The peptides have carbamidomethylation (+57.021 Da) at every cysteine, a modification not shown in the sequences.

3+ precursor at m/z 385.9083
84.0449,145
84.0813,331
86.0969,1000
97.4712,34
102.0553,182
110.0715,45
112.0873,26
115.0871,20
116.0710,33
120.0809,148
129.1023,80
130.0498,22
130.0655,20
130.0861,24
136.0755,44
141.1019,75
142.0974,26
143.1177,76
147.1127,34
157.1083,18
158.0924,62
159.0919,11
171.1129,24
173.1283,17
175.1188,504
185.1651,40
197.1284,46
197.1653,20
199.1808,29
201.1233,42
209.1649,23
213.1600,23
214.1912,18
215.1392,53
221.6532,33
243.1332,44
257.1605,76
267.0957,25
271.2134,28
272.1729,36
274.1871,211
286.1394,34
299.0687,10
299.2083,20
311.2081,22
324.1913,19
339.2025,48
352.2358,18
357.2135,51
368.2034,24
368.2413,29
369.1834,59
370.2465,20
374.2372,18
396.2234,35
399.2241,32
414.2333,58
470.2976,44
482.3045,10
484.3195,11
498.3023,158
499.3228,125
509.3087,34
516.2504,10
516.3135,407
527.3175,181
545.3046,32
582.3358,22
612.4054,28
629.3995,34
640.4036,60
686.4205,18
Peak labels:
84.0449 Imm-E-H2O
84.0813 Imm-K-NH3
86.0969 Imm-L/I
102.0553 Imm-E
112.0873 Imm-R-NH3
143.1177 internal IG-CO
157.1083 y1-H2O
158.0924 y1-NH3
171.1129 internal IG
175.1188 y1
185.1651 internal LV-CO
213.1600 internal LV
214.1912 a2
215.1392 internal LE-CO
243.1332 internal LE
257.1605 y2-NH3
274.1871 y2
286.1394 internal DIG
339.2025 b3-H2O
357.2135 b3
370.2465 y3-NH3
399.2241 internal LDIG
470.2976 b4
498.3023 y4-H2O
499.3228 a5
509.3087 b5-H2O
516.3135 y4
527.3175 b5
612.4054 a6
629.3995 y5
640.4036 b6
686.4205 y6
Candidates:
1. KLDIGLELVR - near certain
Chemical formula: C52H94N14O15 | Monoisotopic mass: 1154.7023 Da | Error: +0.7 ppm | Bond coverage: 6 of 9 | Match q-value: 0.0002 | Source protein: Tudor and KH domain-containing protein (Tdrkh, Q80VL1) | Taxon: Mus musculus | Measured neutral mass: 1154.703 Da

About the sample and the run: The sample comes from Mus musculus. Experimental condition: genotype: wild type. The digest was prepared with trypsin. Fragmentation by HCD; spectra measured on Q Exactive Plus.